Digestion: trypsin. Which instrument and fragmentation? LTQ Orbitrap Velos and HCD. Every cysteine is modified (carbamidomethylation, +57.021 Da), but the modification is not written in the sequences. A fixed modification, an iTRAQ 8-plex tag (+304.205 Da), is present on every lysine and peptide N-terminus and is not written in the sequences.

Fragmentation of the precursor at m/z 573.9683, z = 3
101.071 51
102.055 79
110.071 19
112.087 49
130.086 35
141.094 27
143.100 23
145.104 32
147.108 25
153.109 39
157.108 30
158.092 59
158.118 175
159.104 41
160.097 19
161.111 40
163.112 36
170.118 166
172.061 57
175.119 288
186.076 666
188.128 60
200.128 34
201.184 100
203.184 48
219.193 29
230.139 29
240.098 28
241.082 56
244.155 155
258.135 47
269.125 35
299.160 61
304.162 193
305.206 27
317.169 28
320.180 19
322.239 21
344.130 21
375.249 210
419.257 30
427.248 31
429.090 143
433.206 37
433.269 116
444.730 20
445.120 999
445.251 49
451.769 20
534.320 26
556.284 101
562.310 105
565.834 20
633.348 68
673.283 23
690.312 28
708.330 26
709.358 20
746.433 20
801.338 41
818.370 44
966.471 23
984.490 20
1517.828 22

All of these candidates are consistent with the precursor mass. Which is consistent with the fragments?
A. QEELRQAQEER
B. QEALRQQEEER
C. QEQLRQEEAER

Option B. Count the b and y ions that match: 5 for A, 10 for B and 4 for C.

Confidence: very strong
Marked peaks:
175.119 y_1
304.162 y_2
433.269 b_1
562.310 b_2
102.055 E immonium
633.348 b_3
158.092 y_1-NH3
101.071 Q immonium
112.087 R-NH3 immonium
818.370 y_6
801.338 y_6-NH3
433.206 y_3
157.108 y_1-H2O
690.312 y_5
534.320 a_2
673.283 y_5-NH3
746.433 b_4
451.769 b_5^2